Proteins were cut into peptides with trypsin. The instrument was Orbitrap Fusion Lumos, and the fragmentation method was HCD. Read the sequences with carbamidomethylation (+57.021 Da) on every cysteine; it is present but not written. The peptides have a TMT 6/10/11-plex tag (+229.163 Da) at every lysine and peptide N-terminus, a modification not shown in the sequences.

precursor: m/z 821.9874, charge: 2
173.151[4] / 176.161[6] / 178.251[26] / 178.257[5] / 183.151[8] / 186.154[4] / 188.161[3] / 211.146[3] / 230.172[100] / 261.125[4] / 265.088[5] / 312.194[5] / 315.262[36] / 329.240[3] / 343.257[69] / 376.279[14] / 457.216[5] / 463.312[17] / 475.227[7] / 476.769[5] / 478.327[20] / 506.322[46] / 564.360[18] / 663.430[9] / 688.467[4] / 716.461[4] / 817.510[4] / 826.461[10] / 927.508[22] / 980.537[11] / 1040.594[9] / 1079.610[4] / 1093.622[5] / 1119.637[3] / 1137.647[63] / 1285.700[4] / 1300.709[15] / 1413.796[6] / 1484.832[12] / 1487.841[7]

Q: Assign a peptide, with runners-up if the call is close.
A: LYPLTM(diox)VTSK (confidence 0.90)

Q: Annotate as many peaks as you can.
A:
internal-PL-CO 183.151
internal-PL 211.146
cleaved tag 230.172
internal-YP 261.125
internal-TM(diox) 265.088
internal-PLT 312.194
a1+ 315.262
b1+ 343.257
y1+ 376.279
y2+ 463.312
internal-PLTM(diox) 475.227
a2+ 478.327
b2+ 506.322
y3+ 564.360
y4+ 663.430
a4+ 688.467
b4+ 716.461
b5+ 817.510
y5+ 826.461
y6+ 927.508
b6+ 980.537
y7+ 1040.594
b7+ 1079.610
y8-H2O+ 1119.637
y8+ 1137.647
y9+ 1300.709